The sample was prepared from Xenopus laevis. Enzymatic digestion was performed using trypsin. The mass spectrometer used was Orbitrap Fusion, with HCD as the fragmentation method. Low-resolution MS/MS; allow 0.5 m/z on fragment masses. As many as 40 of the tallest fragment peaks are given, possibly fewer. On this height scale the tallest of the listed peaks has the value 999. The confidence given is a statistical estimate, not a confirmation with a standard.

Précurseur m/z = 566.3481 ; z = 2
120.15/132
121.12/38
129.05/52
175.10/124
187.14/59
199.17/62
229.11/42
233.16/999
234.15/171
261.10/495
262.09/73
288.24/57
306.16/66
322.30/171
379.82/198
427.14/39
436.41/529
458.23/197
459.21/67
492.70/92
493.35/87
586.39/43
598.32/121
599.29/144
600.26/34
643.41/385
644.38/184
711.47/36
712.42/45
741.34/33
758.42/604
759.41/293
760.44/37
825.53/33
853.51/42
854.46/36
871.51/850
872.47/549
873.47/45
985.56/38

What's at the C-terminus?
Arginine [R].

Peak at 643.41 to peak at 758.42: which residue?
Gap: 115.01 | Match: aspartate (D) | Residue mass: 115.03

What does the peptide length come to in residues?
10 amino acid residues.

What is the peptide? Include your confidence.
{"FIIDGKGILR": "99%"}

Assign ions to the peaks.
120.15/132 ?
121.12/38 ?
129.05/52 ?
175.10/124 y1
187.14/59 ?
199.17/62 ?
229.11/42 ?
233.16/999 a2
234.15/171 ?
261.10/495 b2
262.09/73 ?
288.24/57 y2
306.16/66 ?
322.30/171 y6 2+
379.82/198 y7 2+
427.14/39 ?
436.41/529 y8 2+
458.23/197 y4
459.21/67 y4 isotope
492.70/92 y9 2+
493.35/87 ?
586.39/43 y5
598.32/121 ?
599.29/144 ?
600.26/34 ?
643.41/385 y6
644.38/184 y6 isotope
711.47/36 ?
712.42/45 ?
741.34/33 y7-NH3
758.42/604 y7
759.41/293 y7 isotope
760.44/37 ?
825.53/33 ?
853.51/42 y8-H2O
854.46/36 ?
871.51/850 y8
872.47/549 y8 isotope
873.47/45 ?
985.56/38 ?

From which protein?
Peroxiredoxin-2 (prdx2.L, Q6ING3), residues 134 to 143; number of other genes with the same peptide: 1.

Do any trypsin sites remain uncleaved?
Yes; the enzyme missed 1, after K6.

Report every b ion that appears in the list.
b2.

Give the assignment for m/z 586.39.
m/z 586.39 = y5; the last 5 residues (KGILR), charge 1+.